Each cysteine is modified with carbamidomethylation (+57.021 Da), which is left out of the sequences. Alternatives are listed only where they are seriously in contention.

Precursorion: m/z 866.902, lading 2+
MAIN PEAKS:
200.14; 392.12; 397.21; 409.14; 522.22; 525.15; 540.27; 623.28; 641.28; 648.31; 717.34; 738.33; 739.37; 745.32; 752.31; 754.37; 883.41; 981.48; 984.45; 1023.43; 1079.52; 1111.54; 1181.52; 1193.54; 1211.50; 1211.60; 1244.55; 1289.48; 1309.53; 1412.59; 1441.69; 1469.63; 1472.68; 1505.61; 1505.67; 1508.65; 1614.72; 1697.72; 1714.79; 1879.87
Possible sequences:
1. NIPVEADEIETLM[Oxidation]NE [90%]
Modified residues: oxidation on M13 | Molecular formula: C72H117N17O30S | Monoisotopic mass: 1731.7873 Da | Explained intensity: 32% | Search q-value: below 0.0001 | Species: Flavobacterium johnsoniae | Precursor neutral mass: 1731.789 Da | Order taken from the database: N1-I2, P3-V4, E5-D7, E8-I9, E10-T11, M13-E15
Annotation: a2 200.14 | y3 409.14 | y4 522.22 | int(PVEADE) 641.28 | b7 739.37 | y6 752.31 | b9 981.48 | y11 1309.53 | y13 1505.67

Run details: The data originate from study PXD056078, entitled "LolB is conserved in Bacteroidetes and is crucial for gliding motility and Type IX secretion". Source organism: Flavobacterium johnsoniae. The digestion used trypsin. The peptides were measured on timsTOF Pro.